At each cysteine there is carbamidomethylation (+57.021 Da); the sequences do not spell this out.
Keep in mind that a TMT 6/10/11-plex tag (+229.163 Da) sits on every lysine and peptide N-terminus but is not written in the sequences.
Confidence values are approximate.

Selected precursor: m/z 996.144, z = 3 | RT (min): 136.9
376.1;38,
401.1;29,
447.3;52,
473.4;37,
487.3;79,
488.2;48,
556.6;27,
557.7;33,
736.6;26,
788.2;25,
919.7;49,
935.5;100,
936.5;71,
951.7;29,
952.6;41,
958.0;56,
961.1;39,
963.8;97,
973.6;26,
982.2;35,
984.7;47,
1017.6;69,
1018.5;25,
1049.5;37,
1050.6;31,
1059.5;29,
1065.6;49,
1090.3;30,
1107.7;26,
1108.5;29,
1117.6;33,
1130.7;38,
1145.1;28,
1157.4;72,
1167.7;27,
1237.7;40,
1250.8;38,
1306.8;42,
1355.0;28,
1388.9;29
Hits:
- GSLPPAALESSDS[Phospho]TNTTIEDEDAK: very low
- GSLPPAALESS[Phospho]DSTNTTIEDEDAK: very low
- GSLPPAALESSDSTNT[Phospho]TIEDEDAK: very low
- GSLPPAALESSDST[Phospho]NTTIEDEDAK: very low
Positional isomers that this scan does not fully resolve.
Precursor neutral mass: 2985.410 Da
Peak assignments, taking the likeliest candidate:
376.1  y1 +K
447.3  y2 +A
935.5  y6
487.3  b3 +GSL
1065.6  b9
919.7  b16++
961.1  b17-H2O++ or y15++
1250.8  y21++ or y9
963.8  precursor-H3PO4+++
936.5  y6 M+1

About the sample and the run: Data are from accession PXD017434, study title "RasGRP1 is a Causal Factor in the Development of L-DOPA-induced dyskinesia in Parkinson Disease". Sample species: Mus musculus. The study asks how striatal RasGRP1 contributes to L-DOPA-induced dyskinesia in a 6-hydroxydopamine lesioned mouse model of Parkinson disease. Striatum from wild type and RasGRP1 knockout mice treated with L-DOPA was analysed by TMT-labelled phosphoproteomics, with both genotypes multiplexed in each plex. Sample details: material: striatum; treatment: L-DOPA; extract: phosphopeptide enrichment (Fe-NTA). Proteolytic enzyme: trypsin. Instrument used: Orbitrap Fusion. Fragmentation used: CID. MS2 resolution: low (0.5 m/z tolerance).